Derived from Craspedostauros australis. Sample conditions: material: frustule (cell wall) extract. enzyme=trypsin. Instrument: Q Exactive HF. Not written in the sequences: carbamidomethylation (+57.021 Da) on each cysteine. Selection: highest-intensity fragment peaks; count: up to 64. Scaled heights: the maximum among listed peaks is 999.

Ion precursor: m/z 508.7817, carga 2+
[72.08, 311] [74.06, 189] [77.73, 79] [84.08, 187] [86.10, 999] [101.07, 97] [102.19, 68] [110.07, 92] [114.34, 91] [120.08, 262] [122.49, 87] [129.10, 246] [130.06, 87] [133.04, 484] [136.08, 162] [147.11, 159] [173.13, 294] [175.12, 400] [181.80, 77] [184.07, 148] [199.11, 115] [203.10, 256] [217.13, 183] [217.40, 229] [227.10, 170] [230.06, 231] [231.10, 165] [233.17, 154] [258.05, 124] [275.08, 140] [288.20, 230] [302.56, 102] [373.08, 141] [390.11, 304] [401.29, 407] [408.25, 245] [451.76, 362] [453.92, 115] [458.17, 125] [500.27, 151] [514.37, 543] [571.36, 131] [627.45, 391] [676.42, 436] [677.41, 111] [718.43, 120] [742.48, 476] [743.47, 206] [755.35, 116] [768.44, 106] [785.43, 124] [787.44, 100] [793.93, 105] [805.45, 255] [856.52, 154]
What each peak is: y1 +R 175.12, y2 +L 288.20, y3 +L 401.29, y4 +L 514.37, y5 +L 627.45, y6 +D 742.48, y7 +N 856.52, b2 +CN 275.08, b3 +D 390.11, b2-17 258.05, b3-17 373.08, a1 133.04, parent-17^2+ 500.27, L/I immonium 86.10
Peptide matches:
1. CNDLLLLR: near certain
Modified residues: only the fixed ones | Elemental formula: C43H77N13O13S | Theoretical neutral mass: 1015.5485 Da | Bond coverage: 7 of 7 | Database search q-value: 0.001